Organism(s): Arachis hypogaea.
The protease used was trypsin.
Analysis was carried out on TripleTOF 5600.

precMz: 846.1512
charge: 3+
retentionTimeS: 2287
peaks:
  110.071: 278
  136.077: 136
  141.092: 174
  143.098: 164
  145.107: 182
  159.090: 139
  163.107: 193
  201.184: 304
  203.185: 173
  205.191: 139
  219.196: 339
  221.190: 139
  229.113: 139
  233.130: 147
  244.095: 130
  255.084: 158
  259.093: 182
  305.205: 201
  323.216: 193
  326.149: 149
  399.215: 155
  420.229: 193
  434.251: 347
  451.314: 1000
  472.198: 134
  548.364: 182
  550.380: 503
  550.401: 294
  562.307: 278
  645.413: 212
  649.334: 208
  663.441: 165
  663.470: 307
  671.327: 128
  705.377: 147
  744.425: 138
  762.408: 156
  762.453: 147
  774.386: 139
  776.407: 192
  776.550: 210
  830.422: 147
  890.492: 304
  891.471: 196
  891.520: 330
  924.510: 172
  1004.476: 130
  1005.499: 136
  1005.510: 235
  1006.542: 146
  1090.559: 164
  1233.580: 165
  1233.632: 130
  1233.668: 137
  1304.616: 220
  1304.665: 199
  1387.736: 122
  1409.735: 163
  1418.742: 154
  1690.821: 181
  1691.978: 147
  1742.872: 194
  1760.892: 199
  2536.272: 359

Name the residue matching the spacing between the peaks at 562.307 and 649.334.
Subtraction gives 87.027, which matches the residue mass of serine (S) (87.032).

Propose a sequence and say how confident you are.
1. [iTRAQ8plex]-EQSLQDIDALNQTLIVK[iTRAQ8plex] (high, 99%)

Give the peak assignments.
b1	434.25
y1	451.31
internal QDID	472.20
y2	550.38
b2	562.31
b3	649.33
y3	663.47
b4-H2O	744.43
y4	776.55
b5	890.49
b6	1005.51
b8	1233.63
b9	1304.67
b13-H2O	1742.87
b13	1760.89

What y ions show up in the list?
y1, y2, y3 and y4.

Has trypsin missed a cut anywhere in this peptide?
None present.

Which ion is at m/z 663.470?
m/z 663.470 represents y3, namely the last 3 residues (IVK), charge 1+.

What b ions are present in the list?
b1, b2, b3, b5, b6, b8, b9 and b13.